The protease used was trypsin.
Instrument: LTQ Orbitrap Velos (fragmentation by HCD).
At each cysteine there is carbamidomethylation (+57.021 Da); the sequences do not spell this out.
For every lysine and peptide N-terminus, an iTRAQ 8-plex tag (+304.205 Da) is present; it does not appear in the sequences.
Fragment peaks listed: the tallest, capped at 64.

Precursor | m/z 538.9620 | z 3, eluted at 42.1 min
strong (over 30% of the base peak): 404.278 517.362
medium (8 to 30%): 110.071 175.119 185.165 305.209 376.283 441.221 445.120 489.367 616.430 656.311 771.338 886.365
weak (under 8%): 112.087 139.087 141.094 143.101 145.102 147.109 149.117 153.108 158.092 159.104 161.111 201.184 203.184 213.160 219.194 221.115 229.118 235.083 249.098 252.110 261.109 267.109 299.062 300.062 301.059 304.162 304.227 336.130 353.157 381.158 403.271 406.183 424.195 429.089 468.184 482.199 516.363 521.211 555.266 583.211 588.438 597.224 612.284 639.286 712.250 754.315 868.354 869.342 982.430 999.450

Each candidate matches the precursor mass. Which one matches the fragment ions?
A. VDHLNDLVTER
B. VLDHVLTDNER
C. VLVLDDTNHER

C = VLVLDDTNHER. Counting the matched b and y ions gives 3 for A, 5 for B and 12 for C.

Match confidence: 0.99
Fragment matches: 110.071 -> H immonium, 112.087 -> R-17 immonium, 158.092 -> y1-17, 175.119 -> y1, 185.165 -> LV-28 internal, 213.160 -> LV internal, 221.115 -> y3^2+, 229.118 -> LD internal, 249.098 -> HE-18 internal, 252.110 -> NH internal, 267.109 -> HE internal, 304.162 -> y2, 305.209 -> whole tag, 353.157 -> TNH internal, 376.283 -> a1, 381.158 -> NHE internal, 404.278 -> b1, 424.195 -> y3-17, 441.221 -> y3, 468.184 -> DTNH internal, 482.199 -> TNHE internal, 489.367 -> a2, 517.362 -> b2, 555.266 -> y4, 588.438 -> a3, 616.430 -> b3, 639.286 -> y5-17, 656.311 -> y5, 754.315 -> y6-17, 771.338 -> y6, 868.354 -> y7-18, 869.342 -> y7-17, 886.365 -> y7, 982.430 -> y8-17, 999.450 -> y8